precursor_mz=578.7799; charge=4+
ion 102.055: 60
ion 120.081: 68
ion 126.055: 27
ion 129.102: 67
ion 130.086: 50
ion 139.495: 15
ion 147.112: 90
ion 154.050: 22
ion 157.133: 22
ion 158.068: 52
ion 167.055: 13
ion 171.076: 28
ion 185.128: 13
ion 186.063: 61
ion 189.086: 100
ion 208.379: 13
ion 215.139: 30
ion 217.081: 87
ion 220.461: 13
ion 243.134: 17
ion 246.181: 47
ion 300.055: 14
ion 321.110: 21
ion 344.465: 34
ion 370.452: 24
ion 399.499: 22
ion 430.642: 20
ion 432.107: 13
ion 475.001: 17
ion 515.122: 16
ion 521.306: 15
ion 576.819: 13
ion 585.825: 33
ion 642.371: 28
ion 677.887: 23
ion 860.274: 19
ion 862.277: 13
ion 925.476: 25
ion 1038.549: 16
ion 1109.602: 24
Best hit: SELEAFEVALENVRPTVEVK with an iron(III) ion in place of three protons (+52.911 Da) (unlocalised)
Probability: 40%
Observed mass: 2311.090 Da
What each peak is:
ion 102.055: 60 imm(E)
ion 120.081: 68 imm(F)
ion 126.055: 27 ?
ion 129.102: 67 y1-H2O
ion 130.086: 50 y1-NH3
ion 139.495: 15 ?
ion 147.112: 90 y1
ion 154.050: 22 ?
ion 157.133: 22 int AL-CO
ion 158.068: 52 ?
ion 167.055: 13 ?
ion 171.076: 28 ?
ion 185.128: 13 int AL
ion 186.063: 61 ?
ion 189.086: 100 a2
ion 208.379: 13 ?
ion 215.139: 30 int EL-CO
ion 217.081: 87 b2
ion 220.461: 13 ?
ion 243.134: 17 int EL
ion 246.181: 47 y2
ion 300.055: 14 ?
ion 321.110: 21 ?
ion 344.465: 34 ?
ion 370.452: 24 ?
ion 399.499: 22 ?
ion 430.642: 20 ?
ion 432.107: 13 ?
ion 475.001: 17 ?
ion 515.122: 16 ?
ion 521.306: 15 y9++
ion 576.819: 13 y10-H2O++
ion 585.825: 33 y10++
ion 642.371: 28 y11++
ion 677.887: 23 y12++
ion 860.274: 19 ?
ion 862.277: 13 ?
ion 925.476: 25 ?
ion 1038.549: 16 ?
ion 1109.602: 24 ?

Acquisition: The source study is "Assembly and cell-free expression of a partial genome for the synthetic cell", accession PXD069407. The sample: material: cell-free expression reaction (PURE system); time: 16 h at 37 °C; extract: tryptic digest. Proteins were proteolysed with trypsin. Measured on Q Exactive.